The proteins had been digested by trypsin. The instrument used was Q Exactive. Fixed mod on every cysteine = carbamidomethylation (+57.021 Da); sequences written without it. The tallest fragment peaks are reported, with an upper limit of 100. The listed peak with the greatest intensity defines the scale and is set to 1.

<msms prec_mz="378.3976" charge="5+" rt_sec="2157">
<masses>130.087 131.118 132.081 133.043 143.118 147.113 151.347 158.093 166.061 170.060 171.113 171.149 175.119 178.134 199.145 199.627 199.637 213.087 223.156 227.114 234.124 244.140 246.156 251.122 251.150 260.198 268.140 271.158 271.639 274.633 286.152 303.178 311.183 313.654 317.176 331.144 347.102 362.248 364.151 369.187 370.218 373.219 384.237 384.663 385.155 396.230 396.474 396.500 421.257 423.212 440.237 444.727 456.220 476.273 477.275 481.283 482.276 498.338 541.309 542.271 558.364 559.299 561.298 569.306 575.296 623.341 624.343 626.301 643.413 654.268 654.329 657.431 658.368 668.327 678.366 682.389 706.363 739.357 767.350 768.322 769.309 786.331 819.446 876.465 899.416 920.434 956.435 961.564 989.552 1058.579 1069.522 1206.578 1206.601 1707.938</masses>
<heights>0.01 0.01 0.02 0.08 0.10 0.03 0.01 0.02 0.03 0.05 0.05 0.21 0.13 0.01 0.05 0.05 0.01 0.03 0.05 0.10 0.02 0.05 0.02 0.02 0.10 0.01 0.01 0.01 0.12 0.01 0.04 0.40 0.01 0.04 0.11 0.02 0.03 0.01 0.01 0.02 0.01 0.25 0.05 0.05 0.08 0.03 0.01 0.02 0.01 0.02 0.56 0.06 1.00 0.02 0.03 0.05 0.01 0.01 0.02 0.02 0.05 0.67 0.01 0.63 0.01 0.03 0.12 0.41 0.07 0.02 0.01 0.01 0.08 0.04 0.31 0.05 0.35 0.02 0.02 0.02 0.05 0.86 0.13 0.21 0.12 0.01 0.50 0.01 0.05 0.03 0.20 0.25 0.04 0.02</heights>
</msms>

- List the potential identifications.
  {"LSRPDIHLGLCGEHGAR": "high, 99%"}

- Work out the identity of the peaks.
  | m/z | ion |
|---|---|
| 133.043 | imm. C(cam) |
| 143.118 | internal-LG-CO |
| 158.093 | y1-NH3 |
| 171.113 | internal-LG |
| 175.119 | y1 |
| 213.087 | internal-PD |
| 223.156 | internal-IH-CO |
| 244.140 | internal-SR |
| 246.156 | y2 |
| 251.150 | internal-IH |
| 286.152 | y3-NH3 |
| 303.178 | y3 |
| 313.654 | y6++ |
| 331.144 | internal-GLC |
| 347.102 | internal-CGE |
| 369.187 | internal-RPD |
| 384.663 | y7-H2O++ |
| 385.155 | y7-NH3++ |
| 421.257 | internal-IHLG |
| 423.212 | y4-NH3 |
| 440.237 | y4 |
| 456.220 | internal-SRPD |
| 482.276 | internal-RPDI |
| 541.309 | a5 |
| 569.306 | b5 |
| 626.301 | y6 |
| 682.389 | b6 |
| 768.322 | y7-H2O |
| 769.309 | y7-NH3 |
| 786.331 | y7 |
| 819.446 | b7 |
| 899.416 | y8 |
| 956.435 | y9 |
| 961.564 | a9 |
| 989.552 | b9 |
| 1069.522 | y10 |
| 1206.578 | y11 |

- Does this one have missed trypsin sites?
  Missed sites: 0.

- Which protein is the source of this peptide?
  Pyruvate, phosphate dikinase (FUT82_10535, A0AAE6IU69, Treponema phagedenis), residues 825 to 841 (not unique: other genes encoding it, 1).

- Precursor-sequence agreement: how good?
  The deviation from the calculated m/z of 378.3979 is -0.9 ppm.

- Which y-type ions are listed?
  y1, y2, y3, y4, y6, y7, y8, y9, y10 and y11.